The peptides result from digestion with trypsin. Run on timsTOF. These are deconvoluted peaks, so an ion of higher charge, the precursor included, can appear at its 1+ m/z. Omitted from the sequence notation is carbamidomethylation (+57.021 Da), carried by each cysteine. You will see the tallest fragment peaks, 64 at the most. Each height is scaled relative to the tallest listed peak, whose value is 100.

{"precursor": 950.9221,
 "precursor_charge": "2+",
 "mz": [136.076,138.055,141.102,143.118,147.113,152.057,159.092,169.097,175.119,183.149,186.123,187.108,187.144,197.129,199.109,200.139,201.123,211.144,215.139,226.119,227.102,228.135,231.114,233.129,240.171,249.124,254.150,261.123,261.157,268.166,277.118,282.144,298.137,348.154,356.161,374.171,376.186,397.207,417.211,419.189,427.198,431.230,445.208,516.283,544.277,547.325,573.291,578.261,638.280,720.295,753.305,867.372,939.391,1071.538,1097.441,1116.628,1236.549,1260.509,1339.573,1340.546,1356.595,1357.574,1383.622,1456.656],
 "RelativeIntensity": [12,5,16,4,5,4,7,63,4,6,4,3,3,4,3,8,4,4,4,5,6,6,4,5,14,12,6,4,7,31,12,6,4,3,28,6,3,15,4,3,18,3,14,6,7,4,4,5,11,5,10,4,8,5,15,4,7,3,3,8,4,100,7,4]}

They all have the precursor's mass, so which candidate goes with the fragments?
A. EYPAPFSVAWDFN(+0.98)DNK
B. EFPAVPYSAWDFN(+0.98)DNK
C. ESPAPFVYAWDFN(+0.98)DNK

Choose B, EFPAVPYSAWDFN(+0.98)DNK.

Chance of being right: 95%
Annotated peaks:
- 136.076: imm. Y
- 141.102: int(PA-CO)
- 147.113: y1
- 159.092: imm. W
- 169.097: int(PA)
- 197.129: int(VP)
- 233.129: int(PY-CO)
- 249.124: a2
- 261.123: int(PY)
- 261.157: y2
- 268.166: int(PAV)
- 277.118: b2
- 348.154: int(PYS)
- 356.161: b3-H2O
- 374.171: b3
- 376.186: y3
- 417.211: a4
- 427.198: b4-H2O
- 431.230: int(AVPY)
- 445.208: b4
- 516.283: a5
- 544.277: b5
- 638.280: y5
- 720.295: int(PYSAWD)
- 753.305: y6
- 939.391: y7
- 1097.441: y9
- 1260.509: y10
- 1339.573: y11-H2O
- 1340.546: y11-NH3
- 1357.574: y11
- 1456.656: y12